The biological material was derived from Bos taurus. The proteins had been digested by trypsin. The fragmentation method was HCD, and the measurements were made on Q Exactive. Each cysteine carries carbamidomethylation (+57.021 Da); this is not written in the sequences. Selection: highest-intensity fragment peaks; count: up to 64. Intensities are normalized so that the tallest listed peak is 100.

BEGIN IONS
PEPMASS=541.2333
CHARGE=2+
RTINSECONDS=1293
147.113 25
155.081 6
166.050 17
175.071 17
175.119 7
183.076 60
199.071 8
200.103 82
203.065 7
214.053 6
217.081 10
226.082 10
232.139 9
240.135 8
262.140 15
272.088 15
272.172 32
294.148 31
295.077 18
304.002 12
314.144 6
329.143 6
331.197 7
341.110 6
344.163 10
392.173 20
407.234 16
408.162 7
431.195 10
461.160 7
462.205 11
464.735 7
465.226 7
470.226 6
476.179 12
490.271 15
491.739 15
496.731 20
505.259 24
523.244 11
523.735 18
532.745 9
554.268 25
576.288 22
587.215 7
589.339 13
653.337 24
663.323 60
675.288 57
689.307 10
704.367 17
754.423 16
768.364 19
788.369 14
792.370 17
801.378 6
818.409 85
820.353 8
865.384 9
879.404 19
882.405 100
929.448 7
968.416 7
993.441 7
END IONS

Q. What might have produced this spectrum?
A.
* DSSESALCGR (confident, 99%)

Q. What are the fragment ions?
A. a(2) = 175.071, y(1) = 175.119, b(2) = 203.065, y(2) = 232.139, b(3)-H2O = 272.088, y(3) = 392.173, y(8)-H2O++ = 431.195, y(4) = 505.259, y(5) = 576.288, y(6) = 663.323, y(7) = 792.370, y(8) = 879.404
Likely also present: AQNDVM[Oxidation]IM[Oxidation]K, charge 2, m/z 541.26; its peaks: y(1) = 147.113, b(2) = 200.103, y(2) = 294.148, b(3) = 314.144, y(3) = 407.234, y(4) = 554.268, y(5) = 653.337, y(6) = 768.364, y(7) = 882.405